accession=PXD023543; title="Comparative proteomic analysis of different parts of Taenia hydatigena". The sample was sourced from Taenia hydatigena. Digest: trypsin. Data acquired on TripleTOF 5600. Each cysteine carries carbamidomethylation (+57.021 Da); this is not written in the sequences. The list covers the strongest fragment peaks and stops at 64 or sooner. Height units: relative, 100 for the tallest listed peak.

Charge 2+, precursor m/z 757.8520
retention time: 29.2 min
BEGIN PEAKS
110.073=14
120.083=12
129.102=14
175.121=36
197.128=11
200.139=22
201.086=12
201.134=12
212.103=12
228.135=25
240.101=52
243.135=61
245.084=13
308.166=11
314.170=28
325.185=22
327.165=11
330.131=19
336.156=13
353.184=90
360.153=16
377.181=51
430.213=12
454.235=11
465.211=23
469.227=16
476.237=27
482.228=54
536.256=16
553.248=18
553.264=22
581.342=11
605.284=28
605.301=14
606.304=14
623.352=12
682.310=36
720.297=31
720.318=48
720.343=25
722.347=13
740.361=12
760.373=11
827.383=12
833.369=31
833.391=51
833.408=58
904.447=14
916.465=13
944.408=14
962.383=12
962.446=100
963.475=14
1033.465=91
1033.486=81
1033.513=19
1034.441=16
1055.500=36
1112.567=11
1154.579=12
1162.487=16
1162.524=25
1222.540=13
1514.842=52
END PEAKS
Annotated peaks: 175.12: y1+ +R, 377.18: y3+ +SD, 605.28: y5+ +EV, 720.32: y6+ +D, 833.41: y7+ +L, 962.45: y8+ +E, 1033.49: y9+ +A, 1162.52: y10+ +E, 240.10: b2+ +(pyro)-QQ, 353.18: b3+ +L, 482.23: b4+ +E, 553.26: b5+ +A, 682.31: b6+ +E, 360.15: y3-NH3+, 336.16: b3-NH3+, 212.10: a2+, 325.19: a3+, 454.24: a4+, 201.09: EA internal, 243.14: LE internal, 314.17: LEA internal, 330.13: EAE internal
Rank 1: (pyro)-QQLEAELDEVSDR (0.99)
Error: -0.1 ppm
Share of listed intensity explained: 51%
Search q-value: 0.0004
Neutral mass: 1513.689 Da